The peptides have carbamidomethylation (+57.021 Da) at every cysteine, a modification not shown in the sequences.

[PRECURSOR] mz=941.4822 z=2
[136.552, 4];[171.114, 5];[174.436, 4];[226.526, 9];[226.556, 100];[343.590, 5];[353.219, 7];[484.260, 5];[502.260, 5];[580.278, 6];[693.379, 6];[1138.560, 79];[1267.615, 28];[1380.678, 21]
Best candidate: VAMSLLEPNAYINYQR
Chance of being right: 90%
Modifications: none | Theoretical neutral mass: 1880.9455 Da | Matched intensity: 54% | Protein: Aconitate hydratase, mitochondrial (FOMPIDRAFT_1051810, S8FI30) | Precursor neutral mass: 1880.950 Da
Labelled peaks: 171.114 (b2); 484.260 (b5-H2O); 502.260 (b5); 580.278 (y4); 693.379 (y5); 1138.560 (y9); 1267.615 (y10); 1380.678 (y11)

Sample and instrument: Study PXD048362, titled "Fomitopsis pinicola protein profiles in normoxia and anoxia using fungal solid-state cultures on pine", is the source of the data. The analysed material came from Fomitopsis pinicola. Digestion protease: trypsin. MS/MS acquired on Orbitrap Exploris 480.